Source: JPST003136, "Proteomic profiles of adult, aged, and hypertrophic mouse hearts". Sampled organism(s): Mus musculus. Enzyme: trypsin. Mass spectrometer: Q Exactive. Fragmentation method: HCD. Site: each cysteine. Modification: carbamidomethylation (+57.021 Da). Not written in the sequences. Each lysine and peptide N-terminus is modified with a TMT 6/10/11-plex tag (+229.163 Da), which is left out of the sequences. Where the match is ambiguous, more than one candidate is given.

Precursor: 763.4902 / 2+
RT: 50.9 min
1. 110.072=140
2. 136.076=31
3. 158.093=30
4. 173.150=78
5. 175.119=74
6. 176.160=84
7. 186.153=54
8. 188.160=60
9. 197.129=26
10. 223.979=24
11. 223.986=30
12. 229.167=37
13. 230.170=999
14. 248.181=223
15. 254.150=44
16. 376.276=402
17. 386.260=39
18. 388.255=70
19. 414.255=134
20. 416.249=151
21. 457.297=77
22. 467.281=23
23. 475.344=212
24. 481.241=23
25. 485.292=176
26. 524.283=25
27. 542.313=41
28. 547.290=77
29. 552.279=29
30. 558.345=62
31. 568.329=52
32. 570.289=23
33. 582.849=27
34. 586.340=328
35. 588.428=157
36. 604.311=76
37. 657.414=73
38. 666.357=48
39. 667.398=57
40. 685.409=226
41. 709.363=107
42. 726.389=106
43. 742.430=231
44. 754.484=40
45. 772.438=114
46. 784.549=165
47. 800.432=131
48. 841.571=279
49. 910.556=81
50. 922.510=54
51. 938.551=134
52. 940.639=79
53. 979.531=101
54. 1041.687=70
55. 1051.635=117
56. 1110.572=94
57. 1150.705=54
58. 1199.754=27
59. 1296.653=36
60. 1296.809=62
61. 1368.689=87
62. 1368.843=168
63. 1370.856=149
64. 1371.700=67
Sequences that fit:
1) PSATVGPVIVK: firm
Modifications: only the fixed ones | Chemical formula: C65[13C]8H126N14[15N]2O18 | Intensity explained: 62% | Bond coverage: 9 of 10 | Residues whose order the peaks leave open: P7-V8
Ion assignments:
y1: 376.276
y2: 475.344
y3: 588.428
y5: 784.549
y6: 841.571
y7: 940.639
y8: 1041.687
y10: 1199.754
b2: 414.255
b3: 485.292
b4: 586.340
b5: 685.409
b6: 742.430
b8: 938.551
b9: 1051.635
b10: 1150.705
b3-H2O: 467.281
b4-H2O: 568.329
b5-H2O: 667.398
a2: 386.260
a3: 457.297
a4: 558.345
a5: 657.414
a8: 910.556
precursor-H2O++: 754.484
int(PV): 197.129
int(VGP): 254.150
tag ion: 230.170